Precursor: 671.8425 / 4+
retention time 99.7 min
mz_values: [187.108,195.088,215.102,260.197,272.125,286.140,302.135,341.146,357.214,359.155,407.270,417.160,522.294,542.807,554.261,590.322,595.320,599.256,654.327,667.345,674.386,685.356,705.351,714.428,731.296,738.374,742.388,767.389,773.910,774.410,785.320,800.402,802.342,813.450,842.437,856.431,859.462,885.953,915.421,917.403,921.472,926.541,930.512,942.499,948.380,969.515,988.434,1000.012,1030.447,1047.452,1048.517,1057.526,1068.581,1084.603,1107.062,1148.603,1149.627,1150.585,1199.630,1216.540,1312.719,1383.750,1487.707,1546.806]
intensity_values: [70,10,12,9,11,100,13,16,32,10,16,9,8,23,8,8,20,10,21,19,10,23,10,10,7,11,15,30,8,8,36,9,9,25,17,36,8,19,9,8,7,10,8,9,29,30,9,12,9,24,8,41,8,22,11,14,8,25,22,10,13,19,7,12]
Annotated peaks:
260.197,y2 +IK
407.270,y3 +F
522.294,y4 +D
685.356,y5 +Y
813.450,y6 +K
926.541,y7 +I
1084.603,y9 +GT
542.807,y9^2
1199.630,y10 +D
1312.719,y11 +I
1383.750,y12 +A
1546.806,y13 +Y
773.910,y13^2
842.437,y14^2 +H
885.953,y15^2 +S
942.499,y16^2 +L
1000.012,y17^2 +D
1057.526,y18^2 +D
705.351,y18^3
1107.062,y19^2 +V
738.374,y19^3
1150.585,y20^2 +S
767.389,y20^3
800.402,y21^3 +V
286.140,b3 +LGD
667.345,b19^3
1048.517,y18-H2O^2
187.108,internal VS
215.102,internal DV
272.125,internal GDV
302.135,internal DVS
359.155,internal GDVS
417.160,internal SVDD
554.261,internal KYDF
774.410,y13^2 M+1
First choice: LGDVSVDDLSHYAIDGTIKYDFIK, probability 99%
Modified residues: none; Elemental formula: C122H186N28O40; Calculated mass: 2683.3381 Da; Backbone bonds with an ion: 19 of 23; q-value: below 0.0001; Observed mass: 2683.341 Da

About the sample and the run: Sample: Maribacter sp. MAR_2009_72. The peptides result from digestion with trypsin. For these measurements the instrument was Q Exactive HF and fragmentation was done by HCD.